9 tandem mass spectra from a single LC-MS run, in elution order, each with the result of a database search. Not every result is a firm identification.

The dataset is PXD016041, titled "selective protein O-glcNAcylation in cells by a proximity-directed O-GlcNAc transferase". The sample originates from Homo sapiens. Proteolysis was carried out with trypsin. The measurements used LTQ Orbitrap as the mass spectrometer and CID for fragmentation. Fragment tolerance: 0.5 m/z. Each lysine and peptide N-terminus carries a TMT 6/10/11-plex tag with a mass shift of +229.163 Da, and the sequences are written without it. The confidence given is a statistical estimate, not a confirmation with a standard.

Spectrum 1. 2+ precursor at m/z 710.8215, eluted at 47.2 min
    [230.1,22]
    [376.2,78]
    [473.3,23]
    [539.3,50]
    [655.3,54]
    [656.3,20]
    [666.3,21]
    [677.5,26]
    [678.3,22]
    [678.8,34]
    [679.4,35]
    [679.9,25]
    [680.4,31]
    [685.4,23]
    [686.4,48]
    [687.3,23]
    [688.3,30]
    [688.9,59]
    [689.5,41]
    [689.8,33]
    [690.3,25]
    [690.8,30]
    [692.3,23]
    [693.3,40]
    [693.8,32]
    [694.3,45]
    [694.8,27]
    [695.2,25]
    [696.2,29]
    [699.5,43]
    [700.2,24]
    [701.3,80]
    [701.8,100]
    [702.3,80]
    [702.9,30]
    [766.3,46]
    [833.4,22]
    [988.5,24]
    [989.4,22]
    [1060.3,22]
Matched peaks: 655.3 y(4); 766.3 b(4); 1060.3 b(6) +MY; 701.8 prec-18(2+); 656.3 y(4) 13C
Proposed sequence: YEEDMYWR
ID confidence: 85%

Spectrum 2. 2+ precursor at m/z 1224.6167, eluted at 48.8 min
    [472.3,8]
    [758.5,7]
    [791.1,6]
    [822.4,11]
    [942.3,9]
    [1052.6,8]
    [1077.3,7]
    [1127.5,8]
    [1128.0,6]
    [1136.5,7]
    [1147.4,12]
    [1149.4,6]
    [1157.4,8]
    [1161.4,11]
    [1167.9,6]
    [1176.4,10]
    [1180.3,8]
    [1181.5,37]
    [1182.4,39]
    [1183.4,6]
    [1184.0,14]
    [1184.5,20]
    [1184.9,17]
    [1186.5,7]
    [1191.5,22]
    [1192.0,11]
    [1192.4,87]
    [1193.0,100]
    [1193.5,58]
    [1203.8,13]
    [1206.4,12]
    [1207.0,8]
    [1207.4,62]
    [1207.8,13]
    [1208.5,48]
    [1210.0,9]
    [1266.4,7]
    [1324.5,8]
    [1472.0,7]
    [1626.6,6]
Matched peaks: 822.4 y(5); 472.3 b(2) +LE; 1626.6 b(11); 1181.5 y(8)-17
Proposed sequence: LEYNYNSHNVYIM[+15.9949]ADK
ID confidence: 60%

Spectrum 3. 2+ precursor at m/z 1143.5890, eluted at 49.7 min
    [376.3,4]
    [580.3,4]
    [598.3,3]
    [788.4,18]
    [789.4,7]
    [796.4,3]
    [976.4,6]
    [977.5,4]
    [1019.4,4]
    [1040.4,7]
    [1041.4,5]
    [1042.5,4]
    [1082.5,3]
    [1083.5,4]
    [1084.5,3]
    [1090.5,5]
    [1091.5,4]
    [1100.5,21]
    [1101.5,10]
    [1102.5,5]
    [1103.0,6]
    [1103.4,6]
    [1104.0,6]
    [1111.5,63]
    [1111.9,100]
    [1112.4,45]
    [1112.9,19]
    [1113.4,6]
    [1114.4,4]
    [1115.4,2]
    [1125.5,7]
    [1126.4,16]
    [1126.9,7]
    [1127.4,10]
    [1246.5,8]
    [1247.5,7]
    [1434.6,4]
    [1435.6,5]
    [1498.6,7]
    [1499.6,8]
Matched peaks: 376.3 y(1) +K; 580.3 y(3) +GF; 796.4 y(5) +SE; 1040.4 y(7) +PM[+15.9949]; 1498.6 y(12); 788.4 b(6); 1019.4 b(9) +SGS; 1246.5 b(11) +IN; 789.4 b(6) 13C; 1041.4 y(7) 13C; 1247.5 b(11) 13C; 1499.6 y(12) 13C
Proposed sequence: IGVSSDSGSINPM[+15.9949]SEGFK
ID confidence: 90%

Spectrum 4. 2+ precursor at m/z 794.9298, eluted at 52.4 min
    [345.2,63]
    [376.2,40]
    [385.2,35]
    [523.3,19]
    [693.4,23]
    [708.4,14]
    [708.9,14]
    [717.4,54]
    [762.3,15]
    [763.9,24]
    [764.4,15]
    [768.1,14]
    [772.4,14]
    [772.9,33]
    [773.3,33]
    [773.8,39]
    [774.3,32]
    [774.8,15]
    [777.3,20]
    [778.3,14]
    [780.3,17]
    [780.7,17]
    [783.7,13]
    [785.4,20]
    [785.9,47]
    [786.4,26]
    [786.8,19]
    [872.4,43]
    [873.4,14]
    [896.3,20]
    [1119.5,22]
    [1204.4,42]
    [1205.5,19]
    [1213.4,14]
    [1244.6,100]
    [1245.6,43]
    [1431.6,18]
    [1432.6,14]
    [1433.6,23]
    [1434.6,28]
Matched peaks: -
Proposed sequence: unknown

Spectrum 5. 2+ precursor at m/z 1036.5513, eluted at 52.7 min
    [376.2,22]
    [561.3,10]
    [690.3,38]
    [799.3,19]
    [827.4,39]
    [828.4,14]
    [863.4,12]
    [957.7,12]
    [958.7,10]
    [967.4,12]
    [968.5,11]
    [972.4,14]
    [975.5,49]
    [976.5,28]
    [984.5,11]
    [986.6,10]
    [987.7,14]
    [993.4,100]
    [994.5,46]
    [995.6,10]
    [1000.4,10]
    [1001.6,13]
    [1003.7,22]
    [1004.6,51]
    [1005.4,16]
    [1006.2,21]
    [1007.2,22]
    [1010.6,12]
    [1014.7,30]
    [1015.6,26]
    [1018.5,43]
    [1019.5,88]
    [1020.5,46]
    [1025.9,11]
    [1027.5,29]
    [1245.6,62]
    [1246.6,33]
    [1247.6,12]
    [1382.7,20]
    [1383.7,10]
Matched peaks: 376.2 y(1) +K; 1245.6 y(8); 1382.7 y(9) +H; 561.3 b(3) +EAM; 690.3 b(4) +E; 827.4 b(5) +H; 799.3 a(5); 1027.5 prec-18(2+); 828.4 b(5) 13C; 1246.6 y(8) 13C; 1383.7 y(9) 13C
Proposed sequence: EAMEHPYFYTVVK
ID confidence: 90%

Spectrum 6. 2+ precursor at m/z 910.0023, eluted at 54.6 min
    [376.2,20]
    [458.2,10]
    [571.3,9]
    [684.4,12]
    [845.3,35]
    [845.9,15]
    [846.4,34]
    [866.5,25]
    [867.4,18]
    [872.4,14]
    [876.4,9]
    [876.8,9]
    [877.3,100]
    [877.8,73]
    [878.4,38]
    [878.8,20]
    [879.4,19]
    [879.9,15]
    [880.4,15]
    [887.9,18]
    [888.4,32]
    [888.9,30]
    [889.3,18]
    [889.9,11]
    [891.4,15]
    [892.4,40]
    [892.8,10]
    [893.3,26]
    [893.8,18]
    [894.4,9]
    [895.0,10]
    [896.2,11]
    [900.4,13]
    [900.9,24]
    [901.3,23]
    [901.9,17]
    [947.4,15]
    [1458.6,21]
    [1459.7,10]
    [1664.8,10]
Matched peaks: 376.2 y(1) +K; 947.4 y(6); 1458.6 y(11); 458.2 b(2) +MP; 872.4 b(6); 900.9 prec-18(2+); 1459.7 y(11) 13C
Proposed sequence: MPVSIDLENSQK
ID confidence: 90%

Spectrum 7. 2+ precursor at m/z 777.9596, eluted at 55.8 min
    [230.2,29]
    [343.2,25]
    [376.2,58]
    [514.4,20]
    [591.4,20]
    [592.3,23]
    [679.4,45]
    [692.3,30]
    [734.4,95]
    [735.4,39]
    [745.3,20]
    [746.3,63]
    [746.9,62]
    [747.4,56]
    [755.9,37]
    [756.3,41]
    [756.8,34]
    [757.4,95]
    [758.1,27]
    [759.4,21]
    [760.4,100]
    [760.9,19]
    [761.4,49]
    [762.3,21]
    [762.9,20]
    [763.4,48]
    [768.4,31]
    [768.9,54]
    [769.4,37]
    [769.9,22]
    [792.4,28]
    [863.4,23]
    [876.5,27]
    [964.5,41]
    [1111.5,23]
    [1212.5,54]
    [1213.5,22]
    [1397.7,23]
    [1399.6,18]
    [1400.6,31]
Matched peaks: 376.2 y(1) +K; 592.3 y(3) +SE; 679.4 y(4) +S; 792.4 y(5) +L; 863.4 y(6) +A; 964.5 y(7) +T; 1111.5 y(8) +F; 1212.5 y(9) +T; 343.2 b(1) +I; 591.4 b(3) +TF; 692.3 b(4) +T; 763.4 b(5) +A; 876.5 b(6) +L; 745.3 b(5)-18; 768.9 prec-18(2+); 1213.5 y(9) 13C
Proposed sequence: ITFTALSSEK
ID confidence: 99%

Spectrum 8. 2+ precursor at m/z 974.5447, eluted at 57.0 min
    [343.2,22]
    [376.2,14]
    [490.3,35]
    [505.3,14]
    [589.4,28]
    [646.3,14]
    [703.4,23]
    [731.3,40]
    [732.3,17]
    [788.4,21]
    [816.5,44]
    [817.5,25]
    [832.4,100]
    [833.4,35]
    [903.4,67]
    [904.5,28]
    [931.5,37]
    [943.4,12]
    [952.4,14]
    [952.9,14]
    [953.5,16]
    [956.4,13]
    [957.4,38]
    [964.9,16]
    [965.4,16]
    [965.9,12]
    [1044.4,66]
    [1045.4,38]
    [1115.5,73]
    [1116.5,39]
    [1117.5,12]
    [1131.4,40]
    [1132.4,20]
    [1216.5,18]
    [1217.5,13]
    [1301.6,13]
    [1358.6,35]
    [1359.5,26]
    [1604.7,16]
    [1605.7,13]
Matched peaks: 376.2 y(1) +K; 505.3 y(2) +E; 731.3 y(4) +PE; 832.4 y(5) +T; 1044.4 y(7) +PD; 1131.4 y(8) +S; 1301.6 y(10) +GL; 1358.6 y(11) +G; 1604.7 y(13) +FV; 343.2 b(1) +I; 490.3 b(2) +F; 589.4 b(3) +V; 646.3 b(4) +G; 703.4 b(5) +G; 816.5 b(6) +L; 903.4 b(7) +S; 1115.5 b(9) +PD; 1216.5 b(10) +T; 788.4 a(6); 964.9 prec-18(2+); 732.3 y(4) 13C; 817.5 b(6) 13C; 833.4 y(5) 13C; 904.5 b(7) 13C; 1045.4 y(7) 13C; 1116.5 b(9) 13C; 1132.4 y(8) 13C; 1217.5 b(10) 13C; 1359.5 y(11) 13C; 1605.7 y(13) 13C
Proposed sequence: IFVGGLSPDTPEEK via the M+1 peak
ID confidence: 90%

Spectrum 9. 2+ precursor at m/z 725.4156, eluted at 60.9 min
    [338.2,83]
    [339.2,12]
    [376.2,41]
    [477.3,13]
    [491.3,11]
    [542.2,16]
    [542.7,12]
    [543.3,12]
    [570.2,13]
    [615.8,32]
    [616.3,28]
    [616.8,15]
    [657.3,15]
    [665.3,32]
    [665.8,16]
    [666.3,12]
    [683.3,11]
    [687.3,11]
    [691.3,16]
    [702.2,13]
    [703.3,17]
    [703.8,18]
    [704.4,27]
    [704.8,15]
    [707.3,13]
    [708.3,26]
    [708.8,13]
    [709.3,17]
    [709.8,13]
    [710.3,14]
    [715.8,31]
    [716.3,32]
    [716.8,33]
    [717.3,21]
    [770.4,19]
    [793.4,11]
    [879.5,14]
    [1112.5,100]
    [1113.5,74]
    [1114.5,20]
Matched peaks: 338.2 y(2) +YR; 793.4 y(7); 657.3 b(5); 770.4 b(6) +L; 1112.5 b(10); 716.8 prec-18(2+); 1113.5 b(10) 13C
Proposed sequence: GSLGILLGGDYR
ID confidence: 90%